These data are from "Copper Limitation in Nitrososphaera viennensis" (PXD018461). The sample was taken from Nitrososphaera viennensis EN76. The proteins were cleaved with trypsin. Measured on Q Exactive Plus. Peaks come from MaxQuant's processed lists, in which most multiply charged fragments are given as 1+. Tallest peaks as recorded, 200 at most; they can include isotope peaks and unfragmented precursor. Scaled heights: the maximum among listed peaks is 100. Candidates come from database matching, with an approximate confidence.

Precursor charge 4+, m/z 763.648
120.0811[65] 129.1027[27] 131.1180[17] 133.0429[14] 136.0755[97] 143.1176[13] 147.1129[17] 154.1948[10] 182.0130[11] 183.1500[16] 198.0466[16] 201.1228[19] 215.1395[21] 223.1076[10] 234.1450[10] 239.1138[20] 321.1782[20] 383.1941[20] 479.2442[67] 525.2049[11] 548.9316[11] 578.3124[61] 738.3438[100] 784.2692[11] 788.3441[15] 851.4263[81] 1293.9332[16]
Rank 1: YSITEHDKVTLLTFPLGDGILC[Carbamidomethyl]VSASSK
Conf.: highly likely
Modifications: carbamidomethylation on C22
Chemical formula: C136H219N33O44S
Bonds covered: 7 of 27
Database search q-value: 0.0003
Protein: Roadblock/LAMTOR2 domain-containing protein (NVIE_003560, A0A060HG30)
Neutral mass: 3050.563 Da
Peak identities: y1 at 147.11 | y2 at 234.15 | y3 at 321.18 | y5 at 479.24 | y6 at 578.31 | y7 at 738.34 | y8 at 851.43 | y1-H2O at 129.10 | a2 at 223.11 | internal-SI at 201.12 | internal-IT at 215.14 | internal-PLGD at 383.19 | imm F at 120.08 | imm C(cam) at 133.04 | imm Y at 136.08